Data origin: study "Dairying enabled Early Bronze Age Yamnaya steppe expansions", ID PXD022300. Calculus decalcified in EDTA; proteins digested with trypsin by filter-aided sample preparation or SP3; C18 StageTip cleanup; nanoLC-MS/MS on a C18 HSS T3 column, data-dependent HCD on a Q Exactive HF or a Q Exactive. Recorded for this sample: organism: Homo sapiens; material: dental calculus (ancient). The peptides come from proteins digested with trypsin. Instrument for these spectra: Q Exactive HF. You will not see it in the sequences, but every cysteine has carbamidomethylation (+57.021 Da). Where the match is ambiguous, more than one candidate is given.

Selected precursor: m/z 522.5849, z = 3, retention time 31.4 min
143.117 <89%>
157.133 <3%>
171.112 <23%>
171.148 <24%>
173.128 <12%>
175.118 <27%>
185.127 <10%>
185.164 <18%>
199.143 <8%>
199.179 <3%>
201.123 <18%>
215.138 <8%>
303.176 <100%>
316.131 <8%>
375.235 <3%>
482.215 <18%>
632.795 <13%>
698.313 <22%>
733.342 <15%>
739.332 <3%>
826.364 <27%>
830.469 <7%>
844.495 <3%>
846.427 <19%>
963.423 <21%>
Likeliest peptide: GIMTTVHSYTGDQR [high]
Mods: none; Elemental formula: C65H104N20O23S; Calculated mass: 1564.7304 Da; Error: +1.6 ppm; Intensity explained: 74%; Bonds covered: 7 of 13; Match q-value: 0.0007; Neutral mass: 1564.733 Da; Order taken from the database: G1-I2, T4-V6, Y9-D12
Annotation: 175.118 = y1 | 303.176 = y2 | 739.332 = y6 | 826.364 = y7 | 963.423 = y8 | 482.215 = y8++ | 632.795 = y11++ | 698.313 = y12++ | 171.112 = b2 | 143.117 = a2 | 173.128 = TV-CO internal | 201.123 = TV internal